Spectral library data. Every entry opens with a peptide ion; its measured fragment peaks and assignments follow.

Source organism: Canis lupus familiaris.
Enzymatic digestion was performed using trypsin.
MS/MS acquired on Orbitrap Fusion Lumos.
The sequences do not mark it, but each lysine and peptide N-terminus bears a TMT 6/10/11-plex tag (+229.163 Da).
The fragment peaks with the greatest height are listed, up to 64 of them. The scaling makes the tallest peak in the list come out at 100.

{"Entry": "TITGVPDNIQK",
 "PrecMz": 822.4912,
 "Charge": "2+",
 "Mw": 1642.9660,
 "peak_mz": [173.149,176.159,186.153,188.159,213.087,230.170,248.181,273.212,287.191,301.207,301.235,303.223,327.130,331.218,376.276,386.296,412.219,414.291,416.307,444.302,489.357,501.324,504.334,515.748,545.350,574.378,584.362,602.322,602.371,617.418,628.287,637.289,645.415,655.439,673.446,687.460,701.440,717.398,731.462,758.499,771.405,786.415,788.424,800.478,814.452,846.493,886.491,913.520,926.589,943.542,957.529,1027.564,1099.630,1112.645,1140.646,1200.680,1206.234,1268.706,1286.724,1313.767,1414.818,1485.846,1488.858,1625.959],
 "rel_int": [7,5,4,6,4,79,5,7,8,17,4,12,12,38,50,4,4,9,11,36,4,12,30,4,24,6,11,4,71,12,5,4,4,4,32,21,50,35,43,7,4,5,5,7,4,5,4,15,17,100,4,10,15,5,7,17,4,7,4,10,6,10,12,10],
 "ion": ["","","","","int PD","intact tag","","","","","","a1+","int PDN","b1+","y1+","","","","a2+","b2+","","","y2+","","b3+","a4+","b4-H2O+","","b4+","y3+","","","","","a5+","","b5+","","y4+","","","","","","","y5+","","b7+","","y6+","","b8+","y8+","a9+","b9+","y9+","","b10+","","y10+","","","",""]}
Est. probability: 0.99

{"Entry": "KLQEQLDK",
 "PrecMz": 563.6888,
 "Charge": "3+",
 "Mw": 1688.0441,
 "peak_mz": [132.141,159.133,175.119,176.160,184.098,218.150,230.170,247.129,247.196,280.221,294.218,336.763,348.207,350.760,359.271,376.276,429.303,487.825,491.304,495.489,542.389,557.682,559.430,573.317,585.884,587.429,604.388,670.445,686.908,695.408,700.513,714.435,732.447,756.961,765.466,799.488,800.579,809.489,828.573,854.416,861.491,927.545,929.619,957.617,989.546,1040.634,1057.678,1085.674,1102.631,1155.656,1159.667,1198.758,1301.762,1313.775,1313.787,1331.796,1355.777,1372.800,1380.818,1459.894,1513.903,1530.928,1672.029,1673.723],
 "rel_int": [4,3,2,5,2,5,30,4,2,8,6,8,3,6,2,28,6,5,15,2,3,5,2,2,3,6,14,5,4,2,3,2,11,6,4,4,7,2,17,2,7,2,12,19,4,3,12,22,7,7,2,5,3,2,23,8,5,23,2,8,15,100,29,2],
 "ion": ["","","","","","","intact tag","","","","b1++","","","b2++","","y1+","","","y2+","","","parent-H2O+++","a1+","","","b1+","y3+","","","","b2+","y4-H2O+","y4+","","","","a3+","","b3+","","y5+","","a4+","b4+","y6+","","a5+","b5+","y7+","","","b6+","","","b7+","","","","","","","","",""]}
Est. probability: 0.99

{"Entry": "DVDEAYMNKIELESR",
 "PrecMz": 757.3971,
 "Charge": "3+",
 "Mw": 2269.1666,
 "peak_mz": [117.986,121.935,123.046,136.075,139.657,142.596,158.093,158.616,173.149,175.118,176.745,186.153,212.000,230.160,230.170,245.124,253.381,262.151,268.198,273.212,290.239,345.197,356.157,376.276,416.271,444.266,504.277,528.845,559.293,617.418,633.323,688.336,728.876,731.378,746.405,759.373,832.479,856.451,856.951,922.437,938.518,963.996,1021.014,1053.479,1057.027,1057.540,1184.548,1483.748,1496.788,1511.795,1524.781,1557.767,1582.851,1637.863,1766.909,1771.865,1960.917,2009.040,2098.048,2115.062,2253.170],
 "rel_int": [5,5,6,22,6,6,8,7,13,36,7,8,9,7,100,18,8,83,7,15,10,58,9,24,13,17,22,20,64,10,16,41,8,14,12,56,9,17,39,33,10,16,12,15,9,22,12,9,23,10,24,16,17,19,27,10,12,15,23,95,31],
 "ion": ["","","","imm(Y)","","","y1-NH3+","","","y1+","","","","","intact tag","y2-NH3+","","y2+","","","","b1+","","","a2+","b2+","y4+","","b3+","","y5+","b4+","","a5+","y6+","b5+","","y12++","","b6+","","","","b7+","","","","","a9+","y10+","b9+","","y11+","b10+","b11+","","","b13+","","",""]}
Est. probability: 0.99

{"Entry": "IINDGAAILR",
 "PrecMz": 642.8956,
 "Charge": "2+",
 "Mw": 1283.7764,
 "peak_mz": [102.154,107.685,110.071,114.389,119.886,131.251,136.278,175.119,177.886,213.035,227.009,227.175,230.170,271.176,274.426,315.259,343.210,343.255,348.530,376.274,442.663,456.340,488.900,489.359,527.088,600.384,624.846,634.388,685.409,697.173,742.431,748.741,813.470,829.458,884.506,942.538,997.594,1055.620,1110.665,1112.644,1126.666],
 "rel_int": [5,5,8,5,5,6,7,41,7,7,8,8,88,22,8,26,8,52,11,19,9,16,9,10,8,100,11,14,38,9,12,9,45,17,70,56,25,13,12,14,16],
 "ion": ["","","","","","","","y1+","","","","int IL","intact tag","y2-NH3+","","a1+","","b1+","","","","b2+","","","","y6+","","parent-NH3++","b4+","","b5+","","b6+","y8+","b7+","y9+","b8+","","b9+","",""]}
Est. probability: 0.99